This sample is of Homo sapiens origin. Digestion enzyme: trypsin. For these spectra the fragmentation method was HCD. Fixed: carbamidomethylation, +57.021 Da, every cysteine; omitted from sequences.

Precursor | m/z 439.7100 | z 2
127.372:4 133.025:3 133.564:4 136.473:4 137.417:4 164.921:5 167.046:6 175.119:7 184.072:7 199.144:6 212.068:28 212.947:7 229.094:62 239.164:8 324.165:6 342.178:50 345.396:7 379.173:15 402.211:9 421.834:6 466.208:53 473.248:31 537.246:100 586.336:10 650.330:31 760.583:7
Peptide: NNLASGM(ox)R
ID confidence: 90%
Mods: oxidation on M7; Calculated monoisotopic mass: 877.4076 Da; Share of listed intensity explained: 84%; Protein: Gametocyte-specific factor 1 (GTSF1, Q8WW33); Species: Homo sapiens; Measured neutral mass: 877.405 Da
Identified fragments: y1 175.119; b2-NH3 212.068; b2 229.094; b3-H2O 324.165; b3 342.178; y3 379.173; y4-CH4SO 402.211; y4 466.208; y5-CH4SO 473.248; y5 537.246; y6-CH4SO 586.336; y6 650.330